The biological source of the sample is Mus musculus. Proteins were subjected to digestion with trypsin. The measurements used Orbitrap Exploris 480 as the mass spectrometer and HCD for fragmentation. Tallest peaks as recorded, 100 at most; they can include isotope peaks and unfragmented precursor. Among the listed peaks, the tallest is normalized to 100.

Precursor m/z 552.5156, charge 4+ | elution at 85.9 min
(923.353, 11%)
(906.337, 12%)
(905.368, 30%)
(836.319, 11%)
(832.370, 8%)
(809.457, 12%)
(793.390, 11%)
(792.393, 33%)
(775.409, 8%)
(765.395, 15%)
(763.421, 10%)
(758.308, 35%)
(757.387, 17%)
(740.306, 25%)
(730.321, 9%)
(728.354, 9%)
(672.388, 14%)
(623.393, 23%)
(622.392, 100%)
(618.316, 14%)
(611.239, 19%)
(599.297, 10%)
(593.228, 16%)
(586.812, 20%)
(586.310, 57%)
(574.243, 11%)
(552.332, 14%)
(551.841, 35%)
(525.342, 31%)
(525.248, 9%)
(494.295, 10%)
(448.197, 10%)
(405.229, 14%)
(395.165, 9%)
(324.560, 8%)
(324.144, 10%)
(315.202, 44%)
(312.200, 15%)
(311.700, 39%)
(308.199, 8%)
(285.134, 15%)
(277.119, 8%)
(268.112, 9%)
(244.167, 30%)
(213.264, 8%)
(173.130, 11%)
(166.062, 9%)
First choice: FHYGSEDSLGGFTHVEISPK, probable, 90%
Modifications: none
Theoretical neutral mass: 2206.0331 Da
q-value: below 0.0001
Source protein: Tartrate-resistant acid phosphatase type 5 (Acp5, Q05117)
Position in protein: 283-302
Protein's organism: Mus musculus
Observed mass: 2206.033 Da
Order taken from the database: F1-H2, G4-D7, G10-T13, V15-S18, P19-K20
Interpreted peaks: y2 (244.167), b2 (285.134), y7 2+ (405.229), b3 (448.197), b5-H2O (574.243), y11 2+ (586.310), y11 2+ 13C (586.812), y6 (672.388), y7 (809.457), b7 (836.319), b8 (923.353)